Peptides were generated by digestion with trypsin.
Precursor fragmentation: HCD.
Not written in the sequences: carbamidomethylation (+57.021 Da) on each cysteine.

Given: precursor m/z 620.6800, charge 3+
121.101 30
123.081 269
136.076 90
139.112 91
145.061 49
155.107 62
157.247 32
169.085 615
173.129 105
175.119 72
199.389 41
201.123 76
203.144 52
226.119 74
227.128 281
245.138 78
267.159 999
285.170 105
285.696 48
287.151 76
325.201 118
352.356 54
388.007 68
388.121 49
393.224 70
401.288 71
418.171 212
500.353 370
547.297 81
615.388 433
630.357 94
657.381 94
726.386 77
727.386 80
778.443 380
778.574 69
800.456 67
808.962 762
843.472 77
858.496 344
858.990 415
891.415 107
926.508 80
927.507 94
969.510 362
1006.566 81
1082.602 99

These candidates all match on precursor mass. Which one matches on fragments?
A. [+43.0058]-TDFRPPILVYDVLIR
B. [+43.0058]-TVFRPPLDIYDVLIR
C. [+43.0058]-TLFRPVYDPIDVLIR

B, sequence [+43.0058]-TVFRPPLDIYDVLIR. Looking at matched b and y ions, we get 9 for A, 14 for B and 7 for C.

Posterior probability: 90%
What each peak is: y13²⁺ 808.962, y5 615.388, y14²⁺+i 858.990, y6 778.443, y4 500.353, b8 969.510, y14²⁺ 858.496, b9 1082.602, y11²⁺ 657.381, imm Y 136.076, b4 547.297, y8 1006.566, b14²⁺ 843.472, b2-H2O 226.119, y1 175.119, y3 401.288, y13-NH3²⁺ 800.456, b1 145.061